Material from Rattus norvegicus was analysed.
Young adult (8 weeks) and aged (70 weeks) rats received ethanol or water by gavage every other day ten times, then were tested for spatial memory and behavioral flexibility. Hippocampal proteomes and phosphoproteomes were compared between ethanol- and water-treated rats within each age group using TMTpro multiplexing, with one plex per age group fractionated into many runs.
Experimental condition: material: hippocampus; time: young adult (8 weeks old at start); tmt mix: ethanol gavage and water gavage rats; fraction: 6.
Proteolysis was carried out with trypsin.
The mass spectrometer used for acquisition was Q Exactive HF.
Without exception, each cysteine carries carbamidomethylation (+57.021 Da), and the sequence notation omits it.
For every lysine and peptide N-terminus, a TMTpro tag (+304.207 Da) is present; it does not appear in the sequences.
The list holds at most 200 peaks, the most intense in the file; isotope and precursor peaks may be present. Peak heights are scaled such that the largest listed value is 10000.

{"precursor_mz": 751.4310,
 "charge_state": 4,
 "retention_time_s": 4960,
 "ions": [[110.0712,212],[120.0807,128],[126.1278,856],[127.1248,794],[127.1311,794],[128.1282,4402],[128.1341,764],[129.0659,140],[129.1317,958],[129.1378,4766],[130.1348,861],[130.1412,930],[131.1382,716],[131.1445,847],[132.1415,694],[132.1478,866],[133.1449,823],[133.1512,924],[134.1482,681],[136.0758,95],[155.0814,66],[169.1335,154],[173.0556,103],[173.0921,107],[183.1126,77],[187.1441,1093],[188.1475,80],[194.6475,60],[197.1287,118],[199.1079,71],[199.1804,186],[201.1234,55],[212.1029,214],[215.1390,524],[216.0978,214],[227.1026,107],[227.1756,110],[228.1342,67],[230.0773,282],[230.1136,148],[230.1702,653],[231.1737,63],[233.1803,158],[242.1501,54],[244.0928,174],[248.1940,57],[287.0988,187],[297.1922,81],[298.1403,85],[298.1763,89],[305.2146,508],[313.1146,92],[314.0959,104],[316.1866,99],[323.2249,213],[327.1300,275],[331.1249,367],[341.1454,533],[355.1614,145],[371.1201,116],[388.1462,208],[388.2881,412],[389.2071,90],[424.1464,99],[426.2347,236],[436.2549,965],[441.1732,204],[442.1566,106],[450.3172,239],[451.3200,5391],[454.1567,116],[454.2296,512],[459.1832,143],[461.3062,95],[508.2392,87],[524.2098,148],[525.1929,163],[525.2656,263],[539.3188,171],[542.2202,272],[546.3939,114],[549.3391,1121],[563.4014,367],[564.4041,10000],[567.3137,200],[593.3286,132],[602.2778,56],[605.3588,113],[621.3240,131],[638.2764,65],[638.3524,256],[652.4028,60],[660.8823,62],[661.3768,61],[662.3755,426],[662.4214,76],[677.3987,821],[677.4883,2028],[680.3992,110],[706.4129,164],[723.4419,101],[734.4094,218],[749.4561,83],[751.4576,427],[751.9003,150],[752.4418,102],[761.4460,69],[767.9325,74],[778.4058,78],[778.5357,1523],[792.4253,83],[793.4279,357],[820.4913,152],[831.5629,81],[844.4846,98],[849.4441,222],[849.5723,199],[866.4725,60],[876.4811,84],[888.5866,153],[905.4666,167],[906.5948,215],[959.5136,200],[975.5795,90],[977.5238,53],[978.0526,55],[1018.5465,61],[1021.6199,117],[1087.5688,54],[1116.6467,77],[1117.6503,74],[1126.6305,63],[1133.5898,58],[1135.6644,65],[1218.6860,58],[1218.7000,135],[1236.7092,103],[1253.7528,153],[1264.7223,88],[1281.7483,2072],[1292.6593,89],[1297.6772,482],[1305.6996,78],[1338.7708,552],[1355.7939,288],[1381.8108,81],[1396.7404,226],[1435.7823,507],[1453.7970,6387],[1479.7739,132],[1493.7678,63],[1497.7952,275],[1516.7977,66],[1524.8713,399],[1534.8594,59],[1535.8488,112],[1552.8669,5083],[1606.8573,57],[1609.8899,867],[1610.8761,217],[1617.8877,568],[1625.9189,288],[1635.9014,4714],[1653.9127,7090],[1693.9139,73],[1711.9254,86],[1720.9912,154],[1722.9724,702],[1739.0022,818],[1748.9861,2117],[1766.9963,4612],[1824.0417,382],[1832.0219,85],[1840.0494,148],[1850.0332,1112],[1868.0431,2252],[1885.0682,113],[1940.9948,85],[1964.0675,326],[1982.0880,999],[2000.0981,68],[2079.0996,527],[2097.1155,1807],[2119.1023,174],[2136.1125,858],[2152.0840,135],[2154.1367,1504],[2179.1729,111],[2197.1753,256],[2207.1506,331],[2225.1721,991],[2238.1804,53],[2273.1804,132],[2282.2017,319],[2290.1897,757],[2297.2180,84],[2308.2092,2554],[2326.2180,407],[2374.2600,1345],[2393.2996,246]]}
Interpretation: MIQDGKGDVTITNDGATILK
How sure: 99%
Alternatives: none found
Molecular formula: C112[13C]21H227N27[15N]6O41S
Theoretical neutral mass: 3001.6940 Da
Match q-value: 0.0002
Source protein: T-complex protein 1 subunit delta (Cct4, Q7TPB1)
Residues whose order the peaks leave open: none
Labelled peaks:
126.1278 → reporter ion
127.1248 → reporter ion
127.1311 → reporter ion
128.1282 → reporter ion
128.1341 → reporter ion
129.0659 → internal GA
129.1317 → reporter ion
129.1378 → reporter ion
130.1348 → reporter ion
130.1412 → reporter ion
131.1382 → reporter ion
131.1445 → reporter ion
132.1415 → reporter ion
132.1478 → reporter ion
133.1449 → reporter ion
133.1512 → reporter ion
134.1482 → reporter ion
155.0814 → internal AT-H2O
173.0556 → internal DG
173.0921 → internal AT
183.1126 → internal VT-H2O
187.1441 → internal TI-CO
188.1475 → internal TI-CO 13C
197.1287 → internal TI-H2O
199.1804 → internal IL-CO
201.1234 → internal VT
212.1029 → internal GAT-H2O
215.1390 → internal TI
216.0978 → internal TN
227.1756 → internal IL
230.0773 → internal ND
230.1136 → internal GAT
242.1501 → internal IQ
244.0928 → internal QD
287.0988 → internal NDG
298.1763 → internal TIT-H2O
305.2146 → tag ion
313.1146 → internal TND-H2O
316.1866 → internal TIT
331.1249 → internal TND
388.1462 → internal TNDG
436.2549 → b1+
451.3200 → y1+
546.3939 → y2-H2O+
549.3391 → b2+
564.4041 → y2+
605.3588 → internal DGK
660.8823 → b7-H2O++
662.3755 → internal DGKG
677.3987 → b3+
677.4883 → y3+
767.9325 → b9-H2O++
778.5357 → y4+
792.4253 → b4+
831.5629 → y5-H2O+
849.4441 → b5+
849.5723 → y5+
888.5866 → y6-H2O+
906.5948 → y6+
1021.6199 → y7+
1135.6644 → y8+
1218.6860 → y18-H2O++
1218.7000 → y9-H2O+
1236.7092 → y9+
1253.7528 → a6+
1264.7223 → b6-NH3+
1281.7483 → b6+
1338.7708 → b7+
1435.7823 → b8-H2O+
1453.7970 → b8+
1524.8713 → a9+
1534.8594 → b9-H2O+
1535.8488 → b9-NH3+
1552.8669 → b9+
1625.9189 → a10+
1635.9014 → b10-H2O+
1653.9127 → b10+
1739.0022 → a11+
1748.9861 → b11-H2O+
1766.9963 → b11+
1840.0494 → a12+
1850.0332 → b12-H2O+
1868.0431 → b12+
1964.0675 → b13-H2O+
1982.0880 → b13+
2079.0996 → b14-H2O+
2097.1155 → b14+
2136.1125 → b15-H2O+
2154.1367 → b15+
2197.1753 → a16+
2207.1506 → b16-H2O+
2225.1721 → b16+
2308.2092 → b17-H2O+
2326.2180 → b17+